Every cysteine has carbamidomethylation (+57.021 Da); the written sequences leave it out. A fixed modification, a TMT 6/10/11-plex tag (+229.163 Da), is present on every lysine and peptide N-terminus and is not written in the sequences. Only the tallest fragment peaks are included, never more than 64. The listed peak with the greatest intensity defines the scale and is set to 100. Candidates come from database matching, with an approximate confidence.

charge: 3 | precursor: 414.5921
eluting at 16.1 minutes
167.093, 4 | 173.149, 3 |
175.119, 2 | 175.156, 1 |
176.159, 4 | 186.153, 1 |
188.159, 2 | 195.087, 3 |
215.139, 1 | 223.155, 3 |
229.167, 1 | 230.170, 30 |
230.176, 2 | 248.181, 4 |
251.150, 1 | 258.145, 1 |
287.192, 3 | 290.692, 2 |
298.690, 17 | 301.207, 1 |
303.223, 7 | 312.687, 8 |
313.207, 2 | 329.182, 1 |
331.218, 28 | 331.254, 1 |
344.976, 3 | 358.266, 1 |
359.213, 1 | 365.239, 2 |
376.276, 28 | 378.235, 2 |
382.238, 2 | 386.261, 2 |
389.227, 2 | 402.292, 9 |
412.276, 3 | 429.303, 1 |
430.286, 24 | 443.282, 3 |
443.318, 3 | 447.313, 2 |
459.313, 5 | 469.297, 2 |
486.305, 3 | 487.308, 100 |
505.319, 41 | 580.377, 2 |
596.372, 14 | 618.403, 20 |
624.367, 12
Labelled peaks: b3+ (487.31), y2+ (505.32), tag ion (230.17), y1+ (376.28), b1+ (331.22), b2+ (430.29), y3+ (618.40), a4+ (596.37), b4+ (624.37), a2+ (402.29), b4++ (312.69), a1+ (303.22), a3+ (459.31), internal GH-CO (167.09), internal GH (195.09), b2-H2O+ (412.28), internal HI-CO (223.16), y4++ (378.24), b3-H2O+ (469.30), internal HI (251.15), y1-H2O+ (358.27)
Best candidate: TVGHIEK
P(correct): 90%
Alternatives: TVGHLEK [10%]
The sequence fits with Ile and with Leu.
Mass error: -0.0 ppm
Intensity explained: 82%
Observed mass: 1240.754 Da

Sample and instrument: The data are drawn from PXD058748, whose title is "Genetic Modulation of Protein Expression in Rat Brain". This sample is of Rattus norvegicus origin. Sample details: material: whole brain. Enzyme: trypsin. Acquired on Orbitrap Fusion with HCD.